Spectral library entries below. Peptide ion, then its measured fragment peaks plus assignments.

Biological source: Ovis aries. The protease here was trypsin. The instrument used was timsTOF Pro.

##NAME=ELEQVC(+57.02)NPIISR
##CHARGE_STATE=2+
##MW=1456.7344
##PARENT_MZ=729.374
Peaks
226.129, 3%
240.101, 3%
243.136, 4% b2
258.110, 10% internal EQ
262.151, 11% y2
275.081, 4% internal C(+57.02)N
275.136, 3%
338.223, 3%
339.169, 6%
340.155, 4%
353.544, 3%
354.166, 11% b3-H2O
357.223, 3% y3-H2O
371.137, 3%
371.170, 4%
371.193, 6% internal LEQ
372.177, 10% b3
375.235, 26% y3
389.145, 2%
452.185, 3%
454.231, 4%
468.204, 4%
471.249, 3% y8-NH3++
472.241, 3% a4
480.261, 6%
482.225, 31% b4-H2O
485.184, 4%
486.218, 3%
488.320, 4% y4
491.822, 3%
494.258, 3%
500.236, 16% b4
534.783, 5% y9-H2O++
535.287, 9%
543.787, 11% y9++
553.300, 5%
564.274, 4%
571.310, 5% a5
581.291, 21% b5-H2O
585.372, 66% y5
590.790, 3%
592.760, 3%
599.300, 8% b5
601.304, 3%
607.314, 3%
608.310, 8% y10++
666.348, 3%
673.752, 4%
699.416, 26% y6
702.861, 4%
703.919, 3%
710.364, 3%
759.342, 4% b6
823.375, 3%
842.442, 3%
848.445, 5%
857.404, 3%
859.446, 100% y7
862.436, 3%
958.514, 30% y8
1071.585, 2%
1086.567, 15% y9
1197.625, 4%
1215.625, 7% y10
//
Confidence: secure

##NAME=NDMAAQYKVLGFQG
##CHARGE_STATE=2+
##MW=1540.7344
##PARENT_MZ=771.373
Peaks
202.083, 22% a2
230.079, 50% b2
276.136, 14% internal FQ
333.155, 30% y3-H2O
343.108, 16% b3-H2O
344.093, 21% b3-NH3
350.095, 13%
350.105, 19%
351.167, 27% y3
361.118, 100% b3
402.211, 13%
410.169, 20%
415.131, 24% b4-NH3
432.156, 64% b4
434.163, 13%
446.234, 26%
458.172, 14%
486.167, 13% b5-NH3
503.194, 38% b5
504.189, 18%
510.241, 12%
511.238, 14% b9++
520.228, 17%
521.269, 31% y5
556.312, 14%
566.372, 13%
571.394, 32%
590.327, 20%
596.334, 15%
631.246, 18% b6
632.371, 13%
641.694, 12%
661.365, 31%
663.019, 13%
673.400, 18%
686.422, 16%
709.406, 14%
731.396, 15% y7-NH3
748.432, 52% y7
752.881, 51%
760.441, 13%
765.871, 20%
777.283, 13% b7-NH3
794.315, 12% b7
836.468, 13%
837.475, 25%
907.516, 17%
911.500, 42% y8
912.515, 14%
913.500, 15%
930.483, 16%
953.469, 12%
1021.476, 28% b9
1022.530, 25% y9-NH3
1039.555, 40% y9
1107.594, 13%
1110.597, 37% y10
1134.551, 19% b10
1135.562, 32%
1165.595, 12%
1181.625, 25% y11
1182.645, 28%
1191.578, 18% b11
1192.578, 29%
//
Confidence: secure